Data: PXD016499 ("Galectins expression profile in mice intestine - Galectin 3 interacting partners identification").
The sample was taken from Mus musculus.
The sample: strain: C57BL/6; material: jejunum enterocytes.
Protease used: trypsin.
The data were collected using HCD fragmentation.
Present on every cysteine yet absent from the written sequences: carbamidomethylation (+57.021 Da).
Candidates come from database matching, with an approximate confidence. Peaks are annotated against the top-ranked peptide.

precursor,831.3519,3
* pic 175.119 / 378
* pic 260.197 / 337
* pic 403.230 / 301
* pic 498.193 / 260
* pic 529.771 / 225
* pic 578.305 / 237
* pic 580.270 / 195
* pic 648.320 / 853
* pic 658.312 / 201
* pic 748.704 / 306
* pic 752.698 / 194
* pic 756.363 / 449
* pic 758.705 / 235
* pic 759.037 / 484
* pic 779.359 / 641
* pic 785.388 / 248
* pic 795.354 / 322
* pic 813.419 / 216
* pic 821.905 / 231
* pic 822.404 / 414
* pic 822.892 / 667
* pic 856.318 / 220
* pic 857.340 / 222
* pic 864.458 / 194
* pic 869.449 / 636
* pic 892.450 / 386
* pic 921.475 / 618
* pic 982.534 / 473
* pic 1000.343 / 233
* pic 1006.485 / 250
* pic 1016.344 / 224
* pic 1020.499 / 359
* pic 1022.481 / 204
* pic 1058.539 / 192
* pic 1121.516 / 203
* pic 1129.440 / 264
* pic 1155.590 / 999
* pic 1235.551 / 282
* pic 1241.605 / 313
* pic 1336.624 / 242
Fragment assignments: 260.197 [y2] | 498.193 [b5] | 648.320 [y6] | 779.359 [y7] | 856.318 [b8] | 857.340 [b15++] | 892.450 [y8] | 1006.485 [y9] | 1016.344 [b9] | 1121.516 [y10] | 1129.440 [b10] | 1235.551 [y11]
Hits:
1. DGTSHPNM[Oxidation]CLQNDNLMGSEDLK (secure)
Precursor error: -3.0 ppm; Share of listed intensity explained: 30%; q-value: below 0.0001; Source protein: Pyrethroid hydrolase Ces2e (Ces2e, Q8BK48); Location: 87-108; Protein's organism: Mus musculus